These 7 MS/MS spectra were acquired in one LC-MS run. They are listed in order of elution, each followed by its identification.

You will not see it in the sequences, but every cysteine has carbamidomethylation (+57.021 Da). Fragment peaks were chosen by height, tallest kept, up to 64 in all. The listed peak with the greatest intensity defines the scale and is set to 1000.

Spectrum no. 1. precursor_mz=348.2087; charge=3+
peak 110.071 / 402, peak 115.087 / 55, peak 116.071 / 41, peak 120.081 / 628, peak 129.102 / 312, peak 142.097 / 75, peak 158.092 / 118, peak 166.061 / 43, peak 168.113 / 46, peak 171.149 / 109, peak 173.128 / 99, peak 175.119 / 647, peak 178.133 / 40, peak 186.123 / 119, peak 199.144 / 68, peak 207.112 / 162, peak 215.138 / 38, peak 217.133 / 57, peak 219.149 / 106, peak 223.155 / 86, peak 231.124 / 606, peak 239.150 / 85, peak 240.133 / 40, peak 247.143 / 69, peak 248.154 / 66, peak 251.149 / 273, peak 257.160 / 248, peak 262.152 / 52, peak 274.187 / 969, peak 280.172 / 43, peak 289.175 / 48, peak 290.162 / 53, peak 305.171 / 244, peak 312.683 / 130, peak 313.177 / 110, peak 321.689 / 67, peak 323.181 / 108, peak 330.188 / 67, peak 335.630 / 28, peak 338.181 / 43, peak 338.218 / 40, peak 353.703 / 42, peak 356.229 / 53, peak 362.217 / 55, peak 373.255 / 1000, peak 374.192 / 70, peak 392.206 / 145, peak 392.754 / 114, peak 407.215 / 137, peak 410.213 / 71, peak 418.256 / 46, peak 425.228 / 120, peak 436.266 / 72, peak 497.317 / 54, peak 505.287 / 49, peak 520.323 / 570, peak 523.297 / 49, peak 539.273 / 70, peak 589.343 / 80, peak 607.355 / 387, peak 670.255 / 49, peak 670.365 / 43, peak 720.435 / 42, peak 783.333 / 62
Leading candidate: GKHLSFVVR (prob. 99%)
Explained intensity: 67%
Measured neutral mass: 1041.604 Da
Ions assigned: 110.07 is immonium H; 120.08 is immonium F; 158.09 is y1-17; 168.11 is b2-18; 171.15 is internal VV-28; 175.12 is y1; 186.12 is b2; 199.14 is internal VV; 219.15 is internal FV-28; 223.16 is internal HL-28; 247.14 is internal FV; 251.15 is internal HL; 257.16 is y2-17; 262.15 is b5(2+); 274.19 is y2; 305.17 is b3-18; 323.18 is b3; 338.18 is internal HLS; 356.23 is y3-17; 373.26 is y3; 418.26 is b4-18; 436.27 is b4; 505.29 is b5-18; 520.32 is y4; 523.30 is b5; 589.34 is y5-18; 607.36 is y5; 670.37 is b6; 720.44 is y6

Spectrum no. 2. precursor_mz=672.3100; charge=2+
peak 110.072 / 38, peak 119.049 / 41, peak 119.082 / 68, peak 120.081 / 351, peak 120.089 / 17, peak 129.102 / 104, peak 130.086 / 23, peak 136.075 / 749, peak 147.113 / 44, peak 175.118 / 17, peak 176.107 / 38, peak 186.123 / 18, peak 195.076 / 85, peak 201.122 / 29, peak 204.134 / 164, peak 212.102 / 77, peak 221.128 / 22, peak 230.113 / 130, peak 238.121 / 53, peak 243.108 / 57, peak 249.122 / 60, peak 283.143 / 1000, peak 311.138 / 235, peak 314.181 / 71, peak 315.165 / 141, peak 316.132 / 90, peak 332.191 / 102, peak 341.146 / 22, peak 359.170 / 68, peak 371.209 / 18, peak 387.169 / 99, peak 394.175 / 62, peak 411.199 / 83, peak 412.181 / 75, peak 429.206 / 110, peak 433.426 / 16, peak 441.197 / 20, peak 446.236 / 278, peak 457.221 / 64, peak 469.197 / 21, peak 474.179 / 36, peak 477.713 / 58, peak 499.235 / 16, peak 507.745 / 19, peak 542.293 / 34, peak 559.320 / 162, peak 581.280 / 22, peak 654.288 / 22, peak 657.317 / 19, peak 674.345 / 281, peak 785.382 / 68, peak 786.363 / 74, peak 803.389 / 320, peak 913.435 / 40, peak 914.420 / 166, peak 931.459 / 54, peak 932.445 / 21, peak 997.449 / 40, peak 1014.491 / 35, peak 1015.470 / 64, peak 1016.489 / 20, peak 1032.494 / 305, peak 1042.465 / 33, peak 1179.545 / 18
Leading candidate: YFTQEDINQGK with an M+1 precursor (prob. 90%)
Explained intensity: 83%
Measured neutral mass: 1342.605 Da (M+1 peak)
Ions assigned: 120.08 is immonium F; 129.10 is y1-18; 130.09 is y1-17; 136.08 is immonium Y; 147.11 is y1; 186.12 is y2-18; 204.13 is y2; 212.10 is internal TQ-18; 221.13 is internal FT-28; 230.11 is internal TQ; 243.11 is internal NQ; 249.12 is internal FT; 283.14 is a2; 311.14 is b2; 314.18 is y3-18; 315.17 is y3-17; 332.19 is y3; 394.18 is b3-18; 412.18 is b3; 429.21 is y4-17; 446.24 is y4; 457.22 is y8-18(2+); 474.18 is internal TQED; 507.75 is y9-18(2+); 542.29 is y5-17; 559.32 is y5; 581.28 is y10-18(2+); 657.32 is y6-17; 674.35 is y6; 785.38 is y7-18; 786.36 is y7-17; 803.39 is y7; 913.44 is y8-18; 914.42 is y8-17; 1014.49 is y9-18; 1015.47 is y9-17; 1032.49 is y9

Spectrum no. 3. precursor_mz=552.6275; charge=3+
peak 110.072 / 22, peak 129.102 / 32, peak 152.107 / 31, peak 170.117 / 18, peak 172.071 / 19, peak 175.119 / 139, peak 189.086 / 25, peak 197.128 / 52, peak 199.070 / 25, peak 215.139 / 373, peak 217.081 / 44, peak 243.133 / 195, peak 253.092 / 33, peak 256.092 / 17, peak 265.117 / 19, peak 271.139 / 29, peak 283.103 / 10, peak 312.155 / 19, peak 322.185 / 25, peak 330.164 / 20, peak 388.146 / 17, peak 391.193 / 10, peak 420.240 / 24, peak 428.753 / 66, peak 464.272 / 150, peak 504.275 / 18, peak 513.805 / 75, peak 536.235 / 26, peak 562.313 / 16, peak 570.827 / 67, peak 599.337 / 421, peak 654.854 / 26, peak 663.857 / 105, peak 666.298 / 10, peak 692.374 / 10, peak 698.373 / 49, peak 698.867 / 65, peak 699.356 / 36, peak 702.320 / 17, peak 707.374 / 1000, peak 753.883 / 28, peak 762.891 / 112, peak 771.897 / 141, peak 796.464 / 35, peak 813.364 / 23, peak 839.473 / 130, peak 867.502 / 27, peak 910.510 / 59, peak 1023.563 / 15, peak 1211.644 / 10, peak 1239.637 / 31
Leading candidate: LESEGNVAPVRISER (prob. 99%)
Explained intensity: 88%
Measured neutral mass: 1654.861 Da
Ions assigned: 172.07 is internal GN; 175.12 is y1; 189.09 is internal ES-28; 197.13 is internal PV; 199.07 is internal ES-18; 215.14 is a2; 217.08 is internal ES; 243.13 is b2; 271.14 is internal GNV; 312.16 is b3-18; 330.16 is b3; 388.15 is internal SEGN; 391.19 is y3; 420.24 is y7-17(2+); 428.75 is y7(2+); 464.27 is y8(2+); 504.28 is y4; 513.81 is y9(2+); 562.31 is y10-17(2+); 570.83 is y10(2+); 599.34 is y11(2+); 654.85 is y12-18(2+); 663.86 is y12(2+); 698.37 is y13-18(2+); 698.87 is y13-17(2+); 707.37 is y13(2+); 762.89 is y14-18(2+); 771.90 is y14(2+); 839.47 is y7-17; 910.51 is y8-17

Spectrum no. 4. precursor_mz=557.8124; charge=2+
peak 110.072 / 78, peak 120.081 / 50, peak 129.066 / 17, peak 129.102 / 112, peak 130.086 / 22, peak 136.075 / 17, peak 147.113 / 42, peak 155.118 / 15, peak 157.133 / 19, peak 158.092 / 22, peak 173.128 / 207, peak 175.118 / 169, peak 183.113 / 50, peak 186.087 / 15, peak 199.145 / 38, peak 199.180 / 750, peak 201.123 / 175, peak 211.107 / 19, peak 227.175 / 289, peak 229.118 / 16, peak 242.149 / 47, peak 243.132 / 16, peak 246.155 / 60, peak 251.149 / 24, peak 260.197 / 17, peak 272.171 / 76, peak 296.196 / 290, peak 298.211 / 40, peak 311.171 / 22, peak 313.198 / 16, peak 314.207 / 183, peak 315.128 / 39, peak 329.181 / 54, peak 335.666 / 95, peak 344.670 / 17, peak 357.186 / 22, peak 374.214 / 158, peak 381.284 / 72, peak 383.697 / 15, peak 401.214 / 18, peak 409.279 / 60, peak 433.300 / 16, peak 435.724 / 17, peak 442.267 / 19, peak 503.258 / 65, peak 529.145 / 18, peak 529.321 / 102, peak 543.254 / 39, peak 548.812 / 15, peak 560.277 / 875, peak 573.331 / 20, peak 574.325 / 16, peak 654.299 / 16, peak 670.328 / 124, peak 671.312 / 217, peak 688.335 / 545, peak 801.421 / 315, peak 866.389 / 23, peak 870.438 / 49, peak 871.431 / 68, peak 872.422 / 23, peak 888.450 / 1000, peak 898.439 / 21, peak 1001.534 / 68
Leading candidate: LLSLQGEQAR (prob. 99%)
Explained intensity: 86%
Measured neutral mass: 1113.610 Da
Ions assigned: 158.09 is y1-17; 173.13 is internal LS-28; 175.12 is y1; 183.11 is internal LS-18; 186.09 is internal QG; 199.18 is a2; 201.12 is internal LS; 227.18 is b2; 242.15 is internal LQ; 246.16 is y2; 296.20 is b3-18; 311.17 is internal SLQ-18; 314.21 is b3; 315.13 is internal QGE; 329.18 is internal SLQ; 335.67 is y6-18(2+); 344.67 is y6(2+); 357.19 is y3-17; 374.21 is y3; 401.21 is y7(2+); 409.28 is b4-18; 435.72 is y8-18(2+); 442.27 is internal LSLQ; 503.26 is y4; 543.25 is y5-17; 548.81 is precursor-18(2+); 560.28 is y5; 670.33 is y6-18; 671.31 is y6-17; 688.34 is y6; 801.42 is y7; 870.44 is y8-18; 871.43 is y8-17; 888.45 is y8; 1001.53 is y9

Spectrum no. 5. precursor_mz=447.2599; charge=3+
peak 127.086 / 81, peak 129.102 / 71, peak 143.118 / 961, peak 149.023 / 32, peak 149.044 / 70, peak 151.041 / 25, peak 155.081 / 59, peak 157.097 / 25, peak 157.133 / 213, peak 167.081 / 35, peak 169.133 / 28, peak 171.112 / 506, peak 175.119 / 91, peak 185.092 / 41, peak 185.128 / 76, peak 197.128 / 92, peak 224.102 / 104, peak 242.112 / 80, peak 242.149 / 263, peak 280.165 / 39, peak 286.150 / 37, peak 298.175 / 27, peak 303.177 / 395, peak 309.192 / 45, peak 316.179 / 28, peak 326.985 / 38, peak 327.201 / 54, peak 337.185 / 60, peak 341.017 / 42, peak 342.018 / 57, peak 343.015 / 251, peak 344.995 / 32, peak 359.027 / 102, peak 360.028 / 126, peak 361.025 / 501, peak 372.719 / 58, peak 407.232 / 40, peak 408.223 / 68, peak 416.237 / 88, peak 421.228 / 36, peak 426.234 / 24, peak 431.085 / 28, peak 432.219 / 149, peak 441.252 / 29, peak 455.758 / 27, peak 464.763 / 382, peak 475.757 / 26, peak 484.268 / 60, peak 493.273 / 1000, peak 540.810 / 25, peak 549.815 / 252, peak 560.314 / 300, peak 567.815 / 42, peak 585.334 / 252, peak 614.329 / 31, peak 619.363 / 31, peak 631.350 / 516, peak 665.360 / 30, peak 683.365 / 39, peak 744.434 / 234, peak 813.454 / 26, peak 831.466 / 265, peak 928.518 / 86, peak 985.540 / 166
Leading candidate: GLALGPSLAKEQR (prob. 99%)
Explained intensity: 78%
Measured neutral mass: 1338.758 Da
Ions assigned: 127.09 is internal GP-28; 143.12 is a2; 155.08 is internal GP; 157.10 is internal PS-28; 157.13 is internal LA-28; 167.08 is internal PS-18; 171.11 is b2; 175.12 is y1; 185.09 is internal PS; 185.13 is internal LA; 224.10 is internal GPS-18; 242.11 is internal GPS; 242.15 is b3; 280.17 is internal PSL-18; 286.15 is y2-17; 298.18 is internal PSL; 303.18 is y2; 316.18 is y5(2+); 372.72 is y6(2+); 407.23 is y7-18(2+); 416.24 is y7(2+); 432.22 is y3; 441.25 is precursor-18(3+); 455.76 is y8-18(2+); 464.76 is y8(2+); 484.27 is y9-18(2+); 493.27 is y9(2+); 540.81 is y10-18(2+); 549.82 is y10(2+); 560.31 is y4; 585.33 is y11(2+); 614.33 is y5-17; 631.35 is y5; 744.43 is y6; 813.45 is y7-18; 831.47 is y7; 928.52 is y8; 985.54 is y9

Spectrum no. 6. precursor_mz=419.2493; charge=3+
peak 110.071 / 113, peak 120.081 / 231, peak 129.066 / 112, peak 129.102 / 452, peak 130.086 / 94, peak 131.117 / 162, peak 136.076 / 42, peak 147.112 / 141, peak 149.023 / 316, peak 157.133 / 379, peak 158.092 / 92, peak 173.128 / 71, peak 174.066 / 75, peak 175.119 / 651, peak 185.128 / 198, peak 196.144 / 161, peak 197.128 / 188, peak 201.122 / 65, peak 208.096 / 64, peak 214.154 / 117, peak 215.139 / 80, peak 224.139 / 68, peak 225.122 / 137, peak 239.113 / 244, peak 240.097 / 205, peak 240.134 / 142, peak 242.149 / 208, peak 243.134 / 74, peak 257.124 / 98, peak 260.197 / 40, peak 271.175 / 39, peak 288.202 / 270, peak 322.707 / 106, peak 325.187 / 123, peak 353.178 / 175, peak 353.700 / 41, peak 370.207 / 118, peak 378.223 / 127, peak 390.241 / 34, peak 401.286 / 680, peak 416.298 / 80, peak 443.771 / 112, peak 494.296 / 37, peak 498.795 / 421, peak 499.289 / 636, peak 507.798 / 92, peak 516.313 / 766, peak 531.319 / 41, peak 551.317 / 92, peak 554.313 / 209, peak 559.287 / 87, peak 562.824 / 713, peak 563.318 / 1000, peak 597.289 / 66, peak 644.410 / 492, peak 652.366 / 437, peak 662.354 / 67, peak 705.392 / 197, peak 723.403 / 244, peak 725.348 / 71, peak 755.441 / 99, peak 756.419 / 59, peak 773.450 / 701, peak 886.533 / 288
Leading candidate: IQQIEKDILR (prob. 99%)
Explained intensity: 63%
Measured neutral mass: 1254.726 Da
Ions assigned: 158.09 is y1-17; 175.12 is y1; 214.15 is a2; 215.14 is internal IE-28; 224.14 is b2-18; 225.12 is b2-17; 242.15 is b2; 243.13 is internal IE; 257.12 is internal QQ; 271.18 is y2-17; 288.20 is y2; 322.71 is y5(2+); 353.18 is b3-17; 370.21 is b3; 378.22 is y6-18(2+); 401.29 is y3; 443.77 is y7(2+); 498.80 is y8-18(2+); 499.29 is y4-17; 507.80 is y8(2+); 516.31 is y4; 562.82 is y9-18(2+); 563.32 is y9-17(2+); 644.41 is y5; 723.40 is b6-17; 755.44 is y6-18; 756.42 is y6-17; 773.45 is y6; 886.53 is y7

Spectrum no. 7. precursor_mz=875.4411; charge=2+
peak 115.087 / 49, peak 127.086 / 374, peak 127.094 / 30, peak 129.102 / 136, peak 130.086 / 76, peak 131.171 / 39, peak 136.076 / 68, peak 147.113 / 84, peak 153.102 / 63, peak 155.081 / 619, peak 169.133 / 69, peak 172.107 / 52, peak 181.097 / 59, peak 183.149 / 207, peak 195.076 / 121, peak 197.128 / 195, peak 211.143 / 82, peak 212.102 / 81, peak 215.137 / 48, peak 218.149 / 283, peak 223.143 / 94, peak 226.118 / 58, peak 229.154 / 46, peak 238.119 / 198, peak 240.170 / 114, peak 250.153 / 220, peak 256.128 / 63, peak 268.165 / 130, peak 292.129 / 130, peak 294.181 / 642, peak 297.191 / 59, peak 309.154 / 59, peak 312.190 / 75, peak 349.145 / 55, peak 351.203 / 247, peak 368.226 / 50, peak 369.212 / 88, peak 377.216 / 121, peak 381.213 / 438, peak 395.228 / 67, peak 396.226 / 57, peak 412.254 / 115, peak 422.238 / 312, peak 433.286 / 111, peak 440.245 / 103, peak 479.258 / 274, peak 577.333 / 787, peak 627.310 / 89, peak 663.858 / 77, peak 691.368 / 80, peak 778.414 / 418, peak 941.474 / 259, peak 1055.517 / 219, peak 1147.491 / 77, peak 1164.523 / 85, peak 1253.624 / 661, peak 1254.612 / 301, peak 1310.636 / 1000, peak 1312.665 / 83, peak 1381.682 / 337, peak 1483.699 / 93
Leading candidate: GPLTAGPTNYSNPVYAK (prob. 99%)
Explained intensity: 82%
Measured neutral mass: 1748.868 Da
Ions assigned: 127.09 is a2; 129.10 is y1-18; 130.09 is y1-17; 136.08 is immonium Y; 147.11 is y1; 155.08 is b2; 169.13 is internal PV-28; 183.15 is internal PL-28; 197.13 is internal PV; 211.14 is internal PL; 212.10 is internal NP; 215.14 is internal LT; 218.15 is y2; 226.12 is internal AGP; 238.12 is internal GPT-18; 240.17 is a3; 250.15 is b3-18; 256.13 is internal GPT; 268.17 is b3; 294.18 is internal PLT-18; 312.19 is internal PLT; 351.20 is b4-18; 369.21 is b4; 381.21 is y3; 412.25 is a5; 422.24 is b5-18; 440.25 is b5; 479.26 is b6-18; 577.33 is y5; 627.31 is y11(2+); 691.37 is y6; 778.41 is y7; 941.47 is y8; 1055.52 is y9; 1253.62 is y11; 1310.64 is y12; 1381.68 is y13

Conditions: The sample analysed here came from Homo sapiens. The sample was digested using trypsin. Precursors were fragmented using HCD.